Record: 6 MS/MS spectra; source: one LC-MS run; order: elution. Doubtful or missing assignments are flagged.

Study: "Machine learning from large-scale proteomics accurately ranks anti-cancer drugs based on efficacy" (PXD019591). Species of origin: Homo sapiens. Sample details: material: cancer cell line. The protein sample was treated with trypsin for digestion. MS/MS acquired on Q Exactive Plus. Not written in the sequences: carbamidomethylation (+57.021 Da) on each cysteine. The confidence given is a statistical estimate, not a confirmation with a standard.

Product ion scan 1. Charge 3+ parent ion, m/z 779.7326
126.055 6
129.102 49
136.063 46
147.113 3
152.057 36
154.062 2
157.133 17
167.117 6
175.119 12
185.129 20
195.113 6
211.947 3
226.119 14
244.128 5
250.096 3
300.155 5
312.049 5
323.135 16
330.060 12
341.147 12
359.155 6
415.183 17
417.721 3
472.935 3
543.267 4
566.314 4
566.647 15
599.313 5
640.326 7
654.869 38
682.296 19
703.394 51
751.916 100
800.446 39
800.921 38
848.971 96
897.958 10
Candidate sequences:
* ALDDKPPPPPPPVGNRPS[Phospho]IHR (fairly high)
Annotated peaks: 157.133 [a2], 167.117 [b2-18], 175.119 [y1], 185.129 [b2], 195.113 [PP internal], 244.128 [DK internal], 300.155 [b3], 359.155 [DDK internal], 415.183 [b4], 417.721 [b8^2+], 640.326 [b6], 654.869 [y12-98^2+], 703.394 [y13-98^2+], 751.916 [y14-98^2+], 800.446 [y15-98^2+], 848.971 [y16-98^2+], 897.958 [y16^2+]

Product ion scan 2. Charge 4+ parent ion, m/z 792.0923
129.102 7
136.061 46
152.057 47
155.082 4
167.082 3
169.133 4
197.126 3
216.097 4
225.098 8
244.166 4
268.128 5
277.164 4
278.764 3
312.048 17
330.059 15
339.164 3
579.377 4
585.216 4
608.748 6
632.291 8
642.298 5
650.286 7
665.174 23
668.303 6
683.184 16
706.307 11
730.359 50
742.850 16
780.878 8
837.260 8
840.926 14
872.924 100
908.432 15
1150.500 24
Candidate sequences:
* SHM[Oxidation]S[Phospho]GSPGPGGSNTAPSTPVIGGSDKPGM[Oxidation]EEK (low)
* SHM[Oxidation]SGS[Phospho]PGPGGSNTAPSTPVIGGSDKPGM[Oxidation]EEK (very low)
The peaks do not settle the modification site.
Annotated peaks for the first candidate: 129.102 [y1-18], 155.082 [PG internal], 169.133 [PV-28 internal], 197.126 [PV internal], 216.097 [NT internal], 225.098 [b2], 339.164 [SPGP internal], 585.216 [b6-98], 632.291 [y12^2+], 665.174 [b6-18], 683.184 [b6], 706.307 [y6], 730.359 [y14^2+], 780.878 [y15^2+], 837.260 [b8], 840.926 [y17-64^2+], 872.924 [y17^2+], 908.432 [y18^2+], 1150.500 [y11]

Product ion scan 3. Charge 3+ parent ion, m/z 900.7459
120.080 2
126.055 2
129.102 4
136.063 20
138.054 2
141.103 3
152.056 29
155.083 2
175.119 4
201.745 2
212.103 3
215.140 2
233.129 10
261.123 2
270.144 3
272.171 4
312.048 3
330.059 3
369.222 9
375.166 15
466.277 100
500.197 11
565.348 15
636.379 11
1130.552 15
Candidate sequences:
* VKEEGYELPY[Phospho]NPATDDYAVPPPR (low)
* VKEEGY[Phospho]ELPYNPATDDYAVPPPR (very low)
* VKEEGYELPYNPAT[Phospho]DDYAVPPPR (very low)
The peaks do not settle the modification site.
Annotated peaks for the first candidate: 175.119 [y1], 212.103 [NP internal], 270.144 [PAT internal], 272.171 [y2], 369.222 [y3], 466.277 [y4], 500.197 [PATDD internal], 565.348 [y5], 636.379 [y6], 1130.552 [y10]

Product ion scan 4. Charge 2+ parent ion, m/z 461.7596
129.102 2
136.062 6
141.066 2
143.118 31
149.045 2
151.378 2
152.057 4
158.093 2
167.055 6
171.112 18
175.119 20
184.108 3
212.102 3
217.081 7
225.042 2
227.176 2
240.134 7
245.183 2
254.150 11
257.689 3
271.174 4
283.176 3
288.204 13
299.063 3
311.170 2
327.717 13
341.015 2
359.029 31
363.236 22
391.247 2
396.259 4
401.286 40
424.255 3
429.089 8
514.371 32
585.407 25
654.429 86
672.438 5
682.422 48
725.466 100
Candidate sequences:
* LGS[Phospho]ALLIR (high)
Annotated peaks: 143.118 [a2], 158.093 [y1-17], 171.112 [b2], 175.119 [y1], 227.176 [LL internal], 240.134 [b3-98], 257.689 [y4^2+], 271.174 [y2-17], 288.204 [y2], 311.170 [b4-98], 327.717 [y6-98^2+], 401.286 [y3], 424.255 [b5-98], 514.371 [y4], 585.407 [y5], 654.429 [y6-98]

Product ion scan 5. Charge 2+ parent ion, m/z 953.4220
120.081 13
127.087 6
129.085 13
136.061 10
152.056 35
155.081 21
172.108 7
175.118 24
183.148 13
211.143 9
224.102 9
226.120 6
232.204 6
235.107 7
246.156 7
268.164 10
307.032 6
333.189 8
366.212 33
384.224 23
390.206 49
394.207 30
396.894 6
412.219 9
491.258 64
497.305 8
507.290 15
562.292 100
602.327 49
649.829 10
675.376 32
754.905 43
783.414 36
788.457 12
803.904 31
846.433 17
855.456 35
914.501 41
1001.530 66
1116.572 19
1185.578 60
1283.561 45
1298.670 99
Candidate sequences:
* GSGPLLS[Phospho]DSGS[Phospho]LLATGSAR (high)
Annotated peaks: 127.087 [GP-28 internal], 155.081 [GP internal], 175.118 [y1], 183.148 [PL-28 internal], 211.143 [PL internal], 246.156 [y2], 268.164 [GPL internal], 333.189 [y3], 384.224 [a5], 390.206 [y4], 394.207 [b5-18], 412.219 [b5], 491.258 [y5], 507.290 [b6-18], 562.292 [y6], 675.376 [y7], 788.457 [y8], 803.904 [y16-98^2+], 914.501 [y10-98], 1001.530 [y11-98], 1116.572 [y12-98], 1283.561 [y13-98]

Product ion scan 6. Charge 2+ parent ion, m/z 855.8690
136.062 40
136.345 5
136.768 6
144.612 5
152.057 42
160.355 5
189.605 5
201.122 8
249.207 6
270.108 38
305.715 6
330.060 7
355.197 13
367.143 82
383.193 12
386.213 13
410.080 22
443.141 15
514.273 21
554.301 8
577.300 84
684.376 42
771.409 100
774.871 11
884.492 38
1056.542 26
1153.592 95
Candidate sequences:
* CVS[Phospho]MPGDISGLQGGPR (fairly high)
Annotated peaks: 201.122 [IS internal], 270.108 [PGD internal], 383.193 [PGDI internal], 386.213 [y4], 514.273 [y5], 577.300 [y12^2+], 684.376 [y7], 771.409 [y8], 884.492 [y9], 1056.542 [y11], 1153.592 [y12]